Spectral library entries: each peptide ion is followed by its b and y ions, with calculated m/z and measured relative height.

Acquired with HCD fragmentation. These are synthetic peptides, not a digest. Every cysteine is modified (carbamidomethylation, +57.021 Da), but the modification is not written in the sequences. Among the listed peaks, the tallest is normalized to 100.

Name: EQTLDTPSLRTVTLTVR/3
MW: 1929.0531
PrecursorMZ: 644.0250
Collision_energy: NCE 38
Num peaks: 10
175.119 65 y1
258.108 23 b2
488.319 5 y4
589.367 5 y5
621.880 51 y11 2+
672.404 100 y12 2+
729.917 62 y13 2+
786.459 14 y14 2+
789.483 16 y7
836.983 46 y15 2+

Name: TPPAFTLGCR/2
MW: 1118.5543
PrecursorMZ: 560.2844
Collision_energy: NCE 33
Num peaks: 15
175.119 2 y1
199.108 15 b2
296.160 2 b3
335.150 1 y2
367.198 2 b4
392.171 5 y3
461.234 16 y8 2+
505.255 5 y4
509.761 57 y9 2+
514.266 1 b5
606.303 11 y5
753.371 20 y6
824.408 17 y7
921.461 100 y8
1018.514 1 y9

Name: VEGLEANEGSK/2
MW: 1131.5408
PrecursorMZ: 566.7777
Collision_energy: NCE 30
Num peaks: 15
147.113 18 y1
229.118 48 b2
234.145 7 y2
286.140 27 b3
291.166 10 y3
420.209 5 y4
424.211 3 y8 2+
452.722 3 y9 2+
517.243 4 y10 2+
534.252 24 y5
605.289 28 y6
734.332 46 y7
847.416 10 y8
904.437 100 y9
1033.480 18 y10